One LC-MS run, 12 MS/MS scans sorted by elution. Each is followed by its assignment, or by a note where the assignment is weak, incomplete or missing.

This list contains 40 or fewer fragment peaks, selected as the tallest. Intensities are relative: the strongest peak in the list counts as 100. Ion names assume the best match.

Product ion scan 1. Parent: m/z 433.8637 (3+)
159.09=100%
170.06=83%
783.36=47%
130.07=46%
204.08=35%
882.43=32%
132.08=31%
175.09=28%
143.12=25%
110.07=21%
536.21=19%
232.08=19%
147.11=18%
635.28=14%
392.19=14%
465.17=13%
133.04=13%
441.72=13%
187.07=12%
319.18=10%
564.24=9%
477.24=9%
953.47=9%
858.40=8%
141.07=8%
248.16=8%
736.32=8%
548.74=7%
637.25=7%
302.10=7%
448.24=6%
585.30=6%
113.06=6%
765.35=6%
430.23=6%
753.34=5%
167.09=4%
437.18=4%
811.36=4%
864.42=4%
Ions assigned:
y2 +TK: 248.16
y4 +EA: 448.24
y5 +H: 585.30
y7 +S[Dehydrated]E: 783.36
y7(2+): 392.19
y8 +V: 882.43
y8(2+): 441.72
y9 +A: 953.47
y9(2+): 477.24
y4-H2O: 430.23
y7-H2O: 765.35
y8-H2O: 864.42
y10-NH3(2+): 548.74
int. S[Dehydrated]EHE: 465.17
imm(H): 110.07
imm(W): 159.09
Best hit: WC[Carbamidomethyl]AVS[Dehydrated]EHEATK (weak) / WC[Carbamidomethyl]AVSE[Dehydrated]HEATK (weak)
Localization is not certain.

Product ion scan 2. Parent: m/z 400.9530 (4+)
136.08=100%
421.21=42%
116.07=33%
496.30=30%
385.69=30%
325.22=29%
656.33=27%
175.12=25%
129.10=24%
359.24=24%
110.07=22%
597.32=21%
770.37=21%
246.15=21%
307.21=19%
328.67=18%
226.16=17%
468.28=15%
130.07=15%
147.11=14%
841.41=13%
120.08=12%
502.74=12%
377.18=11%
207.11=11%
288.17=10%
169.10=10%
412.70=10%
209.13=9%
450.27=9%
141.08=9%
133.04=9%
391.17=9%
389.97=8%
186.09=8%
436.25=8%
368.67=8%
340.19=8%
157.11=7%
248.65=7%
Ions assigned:
y1 +R: 175.12
y2 +A: 246.15
y3 +L: 359.24
y4 +H: 496.30
y4(2+): 248.65
y5 +C[Carbamidomethyl]: 656.33
y5(2+): 328.67
y6 +N: 770.37
y6(2+): 385.69
y7 +A: 841.41
y7(2+): 421.21
y8(2+) +Y: 502.74
b2 +KP: 226.16
b3 +V: 325.22
b4 +E[Methyl]: 468.28
b5 +E: 597.32
y6-NH3(2+): 377.18
y7-NH3(2+): 412.70
b2-NH3: 209.13
b3-H2O: 307.21
b4-H2O: 450.27
int. PVE[Methyl]: 340.19
imm(H): 110.07
imm(C(cam)): 133.04
imm(Y): 136.08
Best hit: KPVE[Methyl]EYANC[Carbamidomethyl]HLAR (moderate) / KPVEE[Methyl]YANC[Carbamidomethyl]HLAR (very weak)
Localization is not certain.

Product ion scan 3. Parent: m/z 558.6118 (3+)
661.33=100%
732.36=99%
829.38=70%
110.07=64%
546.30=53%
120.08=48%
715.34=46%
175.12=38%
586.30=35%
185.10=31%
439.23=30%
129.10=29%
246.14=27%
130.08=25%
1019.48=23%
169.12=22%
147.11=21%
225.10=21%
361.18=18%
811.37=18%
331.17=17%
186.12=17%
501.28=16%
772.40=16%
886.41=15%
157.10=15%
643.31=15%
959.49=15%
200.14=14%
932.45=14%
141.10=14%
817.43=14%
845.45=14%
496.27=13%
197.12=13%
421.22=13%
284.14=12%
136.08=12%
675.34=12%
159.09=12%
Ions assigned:
y1 +R: 175.12
y3 +AD: 361.18
y5 +NK[Carboxymethyl]: 661.33
y5(2+): 331.17
y6 +A: 732.36
y7 +L: 845.45
y8 +N: 959.49
b2 +HS: 225.10
b4 +TI: 439.23
b5 +F: 586.30
b6 +E: 715.34
b7 +N: 829.38
y5-H2O: 643.31
b4-H2O: 421.22
b7-H2O: 811.37
imm(H): 110.07
imm(F): 120.08
Best hit: HSTIFENLANK[Carboxymethyl]ADR (moderate)

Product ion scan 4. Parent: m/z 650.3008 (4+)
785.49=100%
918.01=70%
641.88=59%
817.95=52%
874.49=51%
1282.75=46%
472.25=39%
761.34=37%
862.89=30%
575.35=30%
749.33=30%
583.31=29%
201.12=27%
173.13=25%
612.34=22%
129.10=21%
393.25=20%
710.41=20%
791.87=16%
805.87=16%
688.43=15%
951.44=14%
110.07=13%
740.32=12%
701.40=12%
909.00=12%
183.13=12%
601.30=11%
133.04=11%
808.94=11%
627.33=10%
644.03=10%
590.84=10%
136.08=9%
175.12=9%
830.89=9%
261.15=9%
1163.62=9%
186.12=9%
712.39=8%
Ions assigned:
y2 +NK: 261.15
y4 +PN: 472.25
y5 +E: 601.30
b13(2+): 749.33
b14(2+) +L: 805.87
b15(2+) +N: 862.89
y1-H2O: 129.10
b13-H2O(2+): 740.32
imm(C(cam)): 133.04
Best hit: K[Carbamidomethyl]DSSLC[Carbamidomethyl]KLC[Carbamidomethyl]M[Oxidation]GSGLNLC[Carbamidomethyl]EPNNK (very weak) / KDSSLC[Carbamidomethyl]K[Carbamidomethyl]LC[Carbamidomethyl]M[Oxidation]GSGLNLC[Carbamidomethyl]EPNNK (very weak) / [Carbamidomethyl]-KDSSLC[Carbamidomethyl]KLC[Carbamidomethyl]M[Oxidation]GSGLNLC[Carbamidomethyl]EPNNK (very weak)
Localization is not certain.

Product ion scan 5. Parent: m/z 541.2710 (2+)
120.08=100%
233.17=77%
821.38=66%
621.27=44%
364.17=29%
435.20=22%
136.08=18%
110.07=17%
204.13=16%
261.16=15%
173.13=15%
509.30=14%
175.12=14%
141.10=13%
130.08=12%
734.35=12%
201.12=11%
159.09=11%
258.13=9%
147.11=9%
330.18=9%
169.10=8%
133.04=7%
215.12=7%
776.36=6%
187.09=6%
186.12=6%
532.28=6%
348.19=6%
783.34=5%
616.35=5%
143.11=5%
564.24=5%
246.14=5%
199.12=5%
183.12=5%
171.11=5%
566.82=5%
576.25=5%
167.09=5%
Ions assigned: no ion series assigned
Best hit: not identified

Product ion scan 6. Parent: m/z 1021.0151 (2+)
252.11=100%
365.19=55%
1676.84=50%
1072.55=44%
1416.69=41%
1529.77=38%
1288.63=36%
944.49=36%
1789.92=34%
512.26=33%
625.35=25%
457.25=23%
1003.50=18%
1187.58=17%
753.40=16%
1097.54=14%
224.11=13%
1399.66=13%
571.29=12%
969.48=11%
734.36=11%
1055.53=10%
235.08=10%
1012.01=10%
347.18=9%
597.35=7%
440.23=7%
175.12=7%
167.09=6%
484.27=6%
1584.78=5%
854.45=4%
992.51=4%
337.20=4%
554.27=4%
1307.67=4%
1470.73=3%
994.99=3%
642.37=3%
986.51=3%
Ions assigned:
y1 +R: 175.12
y4 +PGQ: 457.25
y5 +N: 571.29
y6 +Y: 734.36
y8 +PI: 944.49
y9 +Q: 1072.55
y10 +D: 1187.58
y11 +T: 1288.63
y12 +Q: 1416.69
y13 +L: 1529.77
y14 +F: 1676.84
y15 +L: 1789.92
y16(2+) +H[Carbamidomethyl]: 992.51
b2 +GH[Carbamidomethyl]: 252.11
b3 +L: 365.19
b4 +F: 512.26
b5 +L: 625.35
b6 +Q: 753.40
b7 +T: 854.45
b8 +D: 969.48
b9 +Q: 1097.54
b11 +PI: 1307.67
b12 +Y: 1470.73
b13 +N: 1584.78
y4-NH3: 440.23
y5-NH3: 554.27
y9-NH3: 1055.53
y12-NH3: 1399.66
b3-H2O: 347.18
a2: 224.11
a3: 337.20
a4: 484.27
a5: 597.35
precursor-H2O(2+): 1012.01
Best hit: GH[Carbamidomethyl]LFLQTDQPIYNPGQR (moderate) / [Carbamidomethyl]-GHLFLQTDQPIYNPGQR (very weak)
Localization is not certain.

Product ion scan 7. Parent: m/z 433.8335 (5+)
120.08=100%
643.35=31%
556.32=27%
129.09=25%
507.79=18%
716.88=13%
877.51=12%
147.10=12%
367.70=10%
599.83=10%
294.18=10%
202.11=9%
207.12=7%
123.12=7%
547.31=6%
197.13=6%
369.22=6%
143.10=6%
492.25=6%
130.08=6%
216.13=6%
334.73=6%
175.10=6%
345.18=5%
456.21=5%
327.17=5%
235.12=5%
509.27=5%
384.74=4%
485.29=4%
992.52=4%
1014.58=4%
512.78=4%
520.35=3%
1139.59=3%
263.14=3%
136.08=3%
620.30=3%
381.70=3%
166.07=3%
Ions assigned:
y2 +FK: 294.18
y4 +LL: 520.35
y7 +GK[Carbamidomethyl]D: 877.51
y8 +H: 1014.58
y8(2+): 507.79
y9(2+) +P: 556.32
y10(2+) +S: 599.83
y11(2+) +S: 643.35
y12(2+) +F: 716.88
b2 +SK: 216.13
b3 +E: 345.18
b4 +F: 492.25
b5 +Q: 620.30
y9-H2O(2+): 547.31
b3-H2O: 327.17
imm(F): 120.08
Best hit: SKEFQLFSSPHGK[Carbamidomethyl]DLLFK (weak) / SKEFQLFSSPHGKD[Carbamidomethyl]LLFK (very weak)
Localization is not certain.

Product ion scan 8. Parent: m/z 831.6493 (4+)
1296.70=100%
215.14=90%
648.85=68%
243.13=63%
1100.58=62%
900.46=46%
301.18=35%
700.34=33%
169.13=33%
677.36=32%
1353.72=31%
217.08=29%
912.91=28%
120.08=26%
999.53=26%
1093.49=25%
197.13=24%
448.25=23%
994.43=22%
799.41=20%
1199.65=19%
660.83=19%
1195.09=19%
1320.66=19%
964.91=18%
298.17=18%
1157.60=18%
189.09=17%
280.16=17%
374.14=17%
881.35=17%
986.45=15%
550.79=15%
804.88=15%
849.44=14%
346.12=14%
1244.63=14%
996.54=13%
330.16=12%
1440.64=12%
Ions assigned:
y6: 700.34
y7 +V: 799.41
y8 +T: 900.46
y9 +V: 999.53
y10 +T: 1100.58
y10(2+): 550.79
y11 +V: 1199.65
y12 +P: 1296.70
y12(2+): 648.85
y22(2+): 1195.09
y23(2+) +V: 1244.63
b2 +LE: 243.13
b3 +S: 330.16
b17(2+): 964.91
a2: 215.14
int. ES-CO: 189.09
int. VP: 197.13
int. ES: 217.08
int. PVT-H2O: 280.16
int. PVT: 298.17
int. ESE: 346.12
imm(F): 120.08
Best hit: LESEETM[Oxidation]VLEAH[Carbamidomethyl]DAQGDVPVTVTVHDFPGK (very weak) / LESEETM[Oxidation]VLE[Carbamidomethyl]AHDAQGDVPVTVTVHDFPGK (very weak)
Localization is not certain.

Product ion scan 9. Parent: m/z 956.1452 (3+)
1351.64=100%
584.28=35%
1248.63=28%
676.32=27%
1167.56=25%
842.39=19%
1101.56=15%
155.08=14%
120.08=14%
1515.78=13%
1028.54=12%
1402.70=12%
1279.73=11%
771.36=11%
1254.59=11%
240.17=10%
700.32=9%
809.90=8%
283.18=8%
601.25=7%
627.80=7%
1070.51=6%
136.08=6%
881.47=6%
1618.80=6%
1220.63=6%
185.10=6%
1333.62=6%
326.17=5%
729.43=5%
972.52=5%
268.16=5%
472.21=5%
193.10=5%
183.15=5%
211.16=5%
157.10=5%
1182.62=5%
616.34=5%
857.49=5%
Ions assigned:
y3 +C[Carbamidomethyl]HR: 472.21
y4 +E: 601.25
y5 +V: 700.32
y6 +A: 771.36
y7 +A: 842.39
y9 +LD: 1070.51
y10 +P: 1167.56
y10(2+): 584.28
y11 +S: 1254.59
y11(2+): 627.80
y12 +P: 1351.64
y12(2+): 676.32
y15 +PGI: 1618.80
y15(2+): 809.90
b5: 616.34
b6 +L: 729.43
b7 +Q: 857.49
b8 +D: 972.52
b9 +E: 1101.56
b10 +F: 1248.63
b12 +PG: 1402.70
b13 +I: 1515.78
y12-H2O: 1333.62
a10: 1220.63
int. PG: 155.08
int. PLD: 326.17
imm(F): 120.08
imm(Y): 136.08
Best hit: [Carbamidomethyl]-GYPKLLQDEFPGIPSPLDAAVEC[Carbamidomethyl]HR (very weak) / GYPK[Carbamidomethyl]LLQDEFPGIPSPLDAAVEC[Carbamidomethyl]HR (very weak)
Localization is not certain.

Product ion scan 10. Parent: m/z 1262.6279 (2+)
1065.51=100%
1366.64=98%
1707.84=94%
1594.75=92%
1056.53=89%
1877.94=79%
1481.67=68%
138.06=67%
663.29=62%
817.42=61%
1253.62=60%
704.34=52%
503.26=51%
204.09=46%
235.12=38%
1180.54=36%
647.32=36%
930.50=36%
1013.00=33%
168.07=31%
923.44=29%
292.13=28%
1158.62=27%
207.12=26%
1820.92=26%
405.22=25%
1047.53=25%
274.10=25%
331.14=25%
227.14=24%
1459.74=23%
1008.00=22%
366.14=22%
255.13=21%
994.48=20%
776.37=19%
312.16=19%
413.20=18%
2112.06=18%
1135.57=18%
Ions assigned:
y5: 503.26
y6 +C[Carbamidomethyl]: 663.29
y7 +I: 776.37
y8 +F: 923.44
y9 +A: 994.48
y10 +A: 1065.51
y11 +D: 1180.54
y13 +SV: 1366.64
y14 +D: 1481.67
y15 +L: 1594.75
y16 +I: 1707.84
y17 +I: 1820.92
y18 +G: 1877.94
y19(2+) +H: 1008.00
y20 +P: 2112.06
y20(2+): 1056.53
y22(2+) +GT: 1135.57
b2 +[Delta:H(2)C(2)]-EV: 255.13
b3 +G: 312.16
b4 +T: 413.20
b6 +PH: 647.32
b7 +G: 704.34
b8 +I: 817.42
b9 +I: 930.50
b11 +LD: 1158.62
b14 +SVD: 1459.74
y20-H2O(2+): 1047.53
a2: 227.14
precursor-H2O(2+): 1253.62
int. PH-CO: 207.12
int. PH: 235.12
int. PHGI: 405.22
Best hit: [Delta:H(2)C(2)]-EVGTPHGIILDSVDAAFIC[Carbamidomethyl]PGSSR (strong)

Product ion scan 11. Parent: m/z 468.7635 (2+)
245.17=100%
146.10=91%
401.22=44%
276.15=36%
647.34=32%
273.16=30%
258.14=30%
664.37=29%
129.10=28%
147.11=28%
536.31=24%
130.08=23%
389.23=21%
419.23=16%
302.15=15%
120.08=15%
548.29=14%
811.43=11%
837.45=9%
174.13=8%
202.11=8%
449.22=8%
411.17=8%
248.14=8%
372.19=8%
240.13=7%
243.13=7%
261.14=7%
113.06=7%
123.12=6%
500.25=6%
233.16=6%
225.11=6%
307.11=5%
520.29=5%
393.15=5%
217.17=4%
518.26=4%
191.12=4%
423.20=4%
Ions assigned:
y1 +K: 147.11
y4 +FLE: 536.31
y5 +Q: 664.37
y6 +F: 811.43
b2 +[Delta:H(2)C(2)]-VF: 273.16
b3 +Q: 401.22
b4 +F: 548.29
y1-H2O: 129.10
y1-NH3: 130.08
y5-NH3: 647.34
a2: 245.17
a4: 520.29
int. FQF: 423.20
int. QFLE: 518.26
imm(F): 120.08
Best hit: [Delta:H(2)C(2)]-VFQFLEK (strong)

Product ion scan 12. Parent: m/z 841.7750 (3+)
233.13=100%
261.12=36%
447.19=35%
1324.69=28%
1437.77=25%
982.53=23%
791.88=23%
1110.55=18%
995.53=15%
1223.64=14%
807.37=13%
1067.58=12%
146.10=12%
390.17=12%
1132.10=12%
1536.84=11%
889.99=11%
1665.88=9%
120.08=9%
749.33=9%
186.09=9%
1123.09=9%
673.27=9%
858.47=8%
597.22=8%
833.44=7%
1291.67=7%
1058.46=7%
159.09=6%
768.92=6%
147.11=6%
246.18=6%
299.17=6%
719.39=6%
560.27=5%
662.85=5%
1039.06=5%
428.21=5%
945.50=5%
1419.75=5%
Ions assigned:
y1 +K: 147.11
y2 +V: 246.18
y7: 858.47
y8 +H: 995.53
y9 +D: 1110.55
y10 +L: 1223.64
y11 +T: 1324.69
y11(2+): 662.85
y12 +L: 1437.77
y12(2+): 719.39
y13 +V: 1536.84
y13(2+): 768.92
y15(2+) +LE: 889.99
y17(2+) +GQ: 982.53
y18(2+) +L: 1039.06
y19(2+) +G: 1067.58
y20(2+) +E: 1132.10
b2 +[Delta:H(2)C(2)]-SF: 261.12
b3 +E: 390.17
b4 +G: 447.19
b5 +L: 560.27
y16-NH3(2+): 945.50
y20-H2O(2+): 1123.09
a2: 233.13
int. GQ: 186.09
int. LGQ: 299.17
int. GQLE: 428.21
imm(F): 120.08
Best hit: [Delta:H(2)C(2)]-SFEGLGQLEVLTLDHNQLQEVK (strong)

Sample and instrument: Sampled organism(s): Homo sapiens. Conditions of this sample: material: amniotic fluid. Enzyme: trypsin. MS used: Orbitrap Exploris 480.